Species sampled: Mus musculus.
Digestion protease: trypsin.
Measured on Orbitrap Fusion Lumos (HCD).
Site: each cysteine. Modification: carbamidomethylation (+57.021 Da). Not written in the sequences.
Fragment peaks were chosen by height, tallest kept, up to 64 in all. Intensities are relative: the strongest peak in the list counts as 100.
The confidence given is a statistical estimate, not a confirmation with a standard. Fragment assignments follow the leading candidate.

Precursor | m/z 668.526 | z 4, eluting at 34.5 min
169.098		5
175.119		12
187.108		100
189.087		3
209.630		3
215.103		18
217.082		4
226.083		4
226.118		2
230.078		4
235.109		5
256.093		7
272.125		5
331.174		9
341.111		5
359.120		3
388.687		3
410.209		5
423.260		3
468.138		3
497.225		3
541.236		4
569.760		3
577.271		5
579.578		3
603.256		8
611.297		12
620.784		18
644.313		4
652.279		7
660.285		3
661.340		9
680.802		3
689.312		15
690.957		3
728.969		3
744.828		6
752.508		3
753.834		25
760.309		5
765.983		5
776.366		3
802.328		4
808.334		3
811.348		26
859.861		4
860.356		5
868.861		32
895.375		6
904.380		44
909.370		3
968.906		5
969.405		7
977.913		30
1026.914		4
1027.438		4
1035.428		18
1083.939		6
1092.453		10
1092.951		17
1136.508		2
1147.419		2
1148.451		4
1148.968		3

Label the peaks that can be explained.
a2 187.108
y15^2 904.380
y14^2 868.861
y16^2 977.913
y13^2 811.348
y12^2 753.834
y17^2 1035.428
y10^2 620.784
b2 215.103
y18^2 13C 1092.951
y11^2 689.312
y1 175.119
y18^2 1092.453
y5 661.340
y5^2 331.174
y15^3 603.256
y16^3 652.279
y16-NH3^2 969.405
y15-H2O^2 895.375
y12-H2O^2 744.828
y18-NH3^2 1083.939
y14-NH3^2 860.356
b3 272.125
y9^2 577.271
int. END-H2O 341.111
y16-H2O^2 968.906
int. SE 217.082
int. ND 230.078
y14-H2O^2 859.861
y17-NH3^2 1026.914
y13^3 541.236
y5-NH3 644.313
y19-NH3^2 1148.451
int. ST 189.087
y6^2 388.687
int. END 359.120
y11-NH3^2 680.802
y14^3 579.578
y6 776.366
y3^2 209.630
b11-H2O 1147.419
y9-NH3 1136.508

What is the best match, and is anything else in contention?
DVGSENDFADDEHSTFEDNESRR
Assignment confidence: high, 99%
Other candidates: none